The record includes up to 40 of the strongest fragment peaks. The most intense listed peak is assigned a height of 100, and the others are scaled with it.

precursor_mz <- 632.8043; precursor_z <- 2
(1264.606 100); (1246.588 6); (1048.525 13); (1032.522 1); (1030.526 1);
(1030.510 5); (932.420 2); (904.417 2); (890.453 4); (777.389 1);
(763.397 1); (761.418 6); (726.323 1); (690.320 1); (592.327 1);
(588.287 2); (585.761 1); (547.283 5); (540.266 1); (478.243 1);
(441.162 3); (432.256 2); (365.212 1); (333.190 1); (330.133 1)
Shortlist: {"SEGTEK(+86.04)DVSAR": "90%"}
Modifications: hydroxyisobutyrylation on K6; Precursor mass error: -0.2 ppm; Explained intensity: 84%; Backbone bonds with an ion: 6 of 10; Source protein: Dystonin (Dst, Q91ZU6); Protein positions: 5938-5948; Observed mass: 1263.594 Da
Assignments:
  1264.61 parent+
  1048.53 y9+
  761.42 y6+
  547.28 y5+
  1030.51 y9-H2O+
  890.45 y7+
  932.42 b8+
  432.26 y4+
  333.19 y3+

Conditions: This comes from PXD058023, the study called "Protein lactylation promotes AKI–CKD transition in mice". This sample is of Mus musculus origin. The sample: material: kidney. Digestion of the proteins employed trypsin. Instrument | timsTOF Pro. Fragment peaks have been charge-reduced to 1+ wherever their charge could be determined.